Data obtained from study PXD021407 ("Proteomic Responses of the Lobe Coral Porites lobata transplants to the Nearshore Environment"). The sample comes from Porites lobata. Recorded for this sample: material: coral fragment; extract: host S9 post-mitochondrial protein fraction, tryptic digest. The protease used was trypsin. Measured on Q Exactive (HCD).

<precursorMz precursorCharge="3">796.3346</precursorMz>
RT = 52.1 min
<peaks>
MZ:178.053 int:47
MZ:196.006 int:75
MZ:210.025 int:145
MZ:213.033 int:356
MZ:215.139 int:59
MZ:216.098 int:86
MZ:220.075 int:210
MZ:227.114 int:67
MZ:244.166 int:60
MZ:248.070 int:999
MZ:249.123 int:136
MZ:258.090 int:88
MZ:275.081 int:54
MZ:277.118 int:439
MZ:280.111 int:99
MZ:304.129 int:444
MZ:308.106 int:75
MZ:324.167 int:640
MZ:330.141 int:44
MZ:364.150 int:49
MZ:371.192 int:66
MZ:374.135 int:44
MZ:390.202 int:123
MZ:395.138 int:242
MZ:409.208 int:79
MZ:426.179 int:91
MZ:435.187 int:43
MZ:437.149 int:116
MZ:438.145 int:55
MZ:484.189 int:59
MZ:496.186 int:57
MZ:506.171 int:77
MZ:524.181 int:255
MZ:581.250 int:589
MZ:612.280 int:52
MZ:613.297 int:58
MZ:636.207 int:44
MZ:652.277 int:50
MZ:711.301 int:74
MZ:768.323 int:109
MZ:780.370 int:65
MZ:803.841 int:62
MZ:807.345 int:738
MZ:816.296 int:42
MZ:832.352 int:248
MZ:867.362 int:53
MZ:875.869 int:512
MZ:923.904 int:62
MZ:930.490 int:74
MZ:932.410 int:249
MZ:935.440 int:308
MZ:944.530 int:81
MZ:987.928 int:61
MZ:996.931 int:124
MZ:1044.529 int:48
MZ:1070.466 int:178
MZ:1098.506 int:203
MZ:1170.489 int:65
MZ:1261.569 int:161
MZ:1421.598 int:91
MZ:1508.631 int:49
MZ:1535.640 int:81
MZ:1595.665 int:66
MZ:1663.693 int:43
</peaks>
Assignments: 227.114 y2+ +AH, 324.167 y3+ +P, 581.250 y5+ +PC(+57.02), 807.345 y7+ +PE, 935.440 y8+ +K, 1098.506 y9+ +Y, 1261.569 y10+ +Y, 1421.598 y11+ +C(+57.02), 711.301 y11++, 1535.640 y12+ +N, 768.323 y12++, 803.841 y13++ +A, 1663.693 y14+ +G, 832.352 y14++, 875.869 y15++ +S, 932.410 y16++ +L, 996.931 y17++ +E, 1070.466 y18++ +F, 248.070 b2+ +SC(+57.02), 395.138 b3+ +F, 524.181 b4+ +E, 867.362 y15-NH3++, 923.904 y16-NH3++, 987.928 y17-H2O++, 506.171 b4-H2O+, 220.075 a2+, 496.186 a4+, 216.098 int SGA, 249.123 int FE-CO, 258.090 int PC(+57.02), 275.081 int NC(+57.02), 277.118 int FE, 280.111 int C(+57.02)F-CO, 308.106 int C(+57.02)F, 330.141 int SGAN, 390.202 int FEL, 426.179 int PC(+57.02)PA, 437.149 int C(+57.02)FE, 438.145 int NC(+57.02)Y, 484.189 int PEPC(+57.02), 652.277 int PEPC(+57.02)PA
Possible sequences:
* SC(+57.02)FELSGANC(+57.02)YYKPEPC(+57.02)PAH, probability 99%
Theoretical neutral mass: 2385.9817 Da
Precursor mass error: +0.1 ppm
Share of listed intensity explained: 79%
Backbone bonds with an ion: 15 of 19
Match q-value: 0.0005
Protein match: Uncharacterized protein (PLOB_00033923, A0ABN8P3N8)
Residues: 81-100
Taxon: Porites lobata
Specificity: one end was not made by the enzyme